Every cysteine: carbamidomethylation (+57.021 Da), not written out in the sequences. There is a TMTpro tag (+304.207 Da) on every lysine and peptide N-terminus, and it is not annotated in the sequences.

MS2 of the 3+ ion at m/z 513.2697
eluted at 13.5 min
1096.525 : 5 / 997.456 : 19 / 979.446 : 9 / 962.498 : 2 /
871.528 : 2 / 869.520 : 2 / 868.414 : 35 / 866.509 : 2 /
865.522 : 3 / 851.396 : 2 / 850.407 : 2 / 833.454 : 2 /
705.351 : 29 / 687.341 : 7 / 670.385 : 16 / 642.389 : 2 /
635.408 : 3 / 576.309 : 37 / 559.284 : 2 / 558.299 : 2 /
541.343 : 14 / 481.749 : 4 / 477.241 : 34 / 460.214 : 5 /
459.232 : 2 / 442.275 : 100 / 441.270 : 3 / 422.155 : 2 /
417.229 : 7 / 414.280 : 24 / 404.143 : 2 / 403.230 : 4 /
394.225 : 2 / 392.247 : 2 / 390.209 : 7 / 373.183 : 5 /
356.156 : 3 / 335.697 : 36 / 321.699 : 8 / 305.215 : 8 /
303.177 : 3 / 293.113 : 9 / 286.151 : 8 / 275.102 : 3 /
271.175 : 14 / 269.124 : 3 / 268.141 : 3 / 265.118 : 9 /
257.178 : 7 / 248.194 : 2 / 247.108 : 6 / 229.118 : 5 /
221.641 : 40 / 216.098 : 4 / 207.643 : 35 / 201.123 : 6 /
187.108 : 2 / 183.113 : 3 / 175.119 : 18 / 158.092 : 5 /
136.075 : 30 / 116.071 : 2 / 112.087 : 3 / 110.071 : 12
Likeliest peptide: HVEYEVSSQR - 0.99
Mods: only the fixed ones; Precursor mass error: +1.0 ppm; Explained intensity: 87%; Bonds covered: 9 of 9; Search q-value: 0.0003; Protein's organism: Homo sapiens
What each peak is: 442.275: b1 | 221.641: b1++ | 576.309: y5 | 335.697: b3++ | 868.414: y7 | 477.241: y4 | 136.075: imm. Y | 705.351: y6 | 414.280: a1 | 997.456: y8 | 175.119: y1 | 670.385: b3 | 271.175: b2++ | 541.343: b2 | 110.071: imm. H | 979.446: y8-H2O | 293.113: int EY | 265.118: int EY-CO | 305.215: tag ion | 286.151: y2-NH3 | 390.209: y3 | 417.229: b4++ | 687.341: y6-H2O | 201.123: int VE-CO | 229.118: int VE | 1096.525: y9 | 460.214: y4-NH3 | 158.092: y1-NH3 | 373.183: y3-NH3 | 481.749: b5++ | 216.098: int SQ | 303.177: y2 | 275.102: int EY-H2O | 112.087: imm. R-NH3 | 404.143: int EYE-H2O | 962.498: b5 | 850.407: y7-H2O | 833.454: b4 | 422.155: int EYE | 558.299: y5-H2O | 459.232: y4-H2O | 851.396: y7-NH3 | 187.108: int VS | 642.389: a3 | 559.284: y5-NH3

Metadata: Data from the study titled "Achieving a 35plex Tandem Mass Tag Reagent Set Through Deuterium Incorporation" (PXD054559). The sample is from Homo sapiens. Experimental condition: material: cells. Proteins were cut into peptides with trypsin. Precursor fragmentation: HCD.